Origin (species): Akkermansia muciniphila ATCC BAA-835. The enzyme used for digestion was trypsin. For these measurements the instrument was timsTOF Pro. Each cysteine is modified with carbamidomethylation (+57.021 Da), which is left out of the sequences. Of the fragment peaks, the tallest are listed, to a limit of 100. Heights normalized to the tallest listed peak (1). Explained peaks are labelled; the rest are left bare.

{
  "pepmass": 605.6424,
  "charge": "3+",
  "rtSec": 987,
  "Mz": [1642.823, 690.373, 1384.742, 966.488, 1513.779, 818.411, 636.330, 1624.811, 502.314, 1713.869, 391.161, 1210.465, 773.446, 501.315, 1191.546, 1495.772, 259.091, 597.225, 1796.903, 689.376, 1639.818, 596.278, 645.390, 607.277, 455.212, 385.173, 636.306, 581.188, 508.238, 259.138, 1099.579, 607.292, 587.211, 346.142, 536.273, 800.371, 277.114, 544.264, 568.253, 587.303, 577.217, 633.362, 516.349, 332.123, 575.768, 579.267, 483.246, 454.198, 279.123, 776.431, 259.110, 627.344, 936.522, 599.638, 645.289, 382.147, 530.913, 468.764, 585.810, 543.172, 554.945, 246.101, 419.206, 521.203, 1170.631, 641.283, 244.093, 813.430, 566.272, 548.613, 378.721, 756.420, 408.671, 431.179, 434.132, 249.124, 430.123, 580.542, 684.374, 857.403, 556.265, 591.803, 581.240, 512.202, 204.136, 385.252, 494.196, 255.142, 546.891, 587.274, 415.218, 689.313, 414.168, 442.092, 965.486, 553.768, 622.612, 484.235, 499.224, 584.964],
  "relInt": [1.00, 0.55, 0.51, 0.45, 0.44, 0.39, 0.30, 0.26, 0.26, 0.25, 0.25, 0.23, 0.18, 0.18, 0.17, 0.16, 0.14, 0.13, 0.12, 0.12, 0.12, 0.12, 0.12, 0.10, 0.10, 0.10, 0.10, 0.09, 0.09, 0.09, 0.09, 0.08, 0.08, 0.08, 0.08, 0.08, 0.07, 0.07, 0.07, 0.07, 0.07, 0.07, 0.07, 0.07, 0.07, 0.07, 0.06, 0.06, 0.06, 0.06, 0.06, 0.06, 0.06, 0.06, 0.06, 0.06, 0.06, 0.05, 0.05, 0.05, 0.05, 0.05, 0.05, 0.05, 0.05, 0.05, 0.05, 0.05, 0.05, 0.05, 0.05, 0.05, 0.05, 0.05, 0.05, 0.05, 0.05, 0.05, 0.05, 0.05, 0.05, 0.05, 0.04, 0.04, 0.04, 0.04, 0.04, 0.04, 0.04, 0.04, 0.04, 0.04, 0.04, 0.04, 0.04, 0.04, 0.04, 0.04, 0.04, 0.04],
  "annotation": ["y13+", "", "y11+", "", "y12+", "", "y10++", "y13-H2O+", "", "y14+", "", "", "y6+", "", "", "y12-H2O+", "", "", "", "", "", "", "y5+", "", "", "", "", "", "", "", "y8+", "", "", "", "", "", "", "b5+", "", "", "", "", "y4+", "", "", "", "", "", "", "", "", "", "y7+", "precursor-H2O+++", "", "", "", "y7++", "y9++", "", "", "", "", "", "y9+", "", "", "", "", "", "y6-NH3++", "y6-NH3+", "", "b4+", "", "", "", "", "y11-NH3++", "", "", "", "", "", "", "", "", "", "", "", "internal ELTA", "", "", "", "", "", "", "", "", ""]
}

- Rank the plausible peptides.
  TAEELTAYYQELQKK, high
Looks chimeric with: NEFEGMGGVIR/2 at m/z 604.79, with b2+ at 244.09 | b3+ at 391.16 | y5+ at 501.32 | y7+ at 689.38 | y9+ at 965.49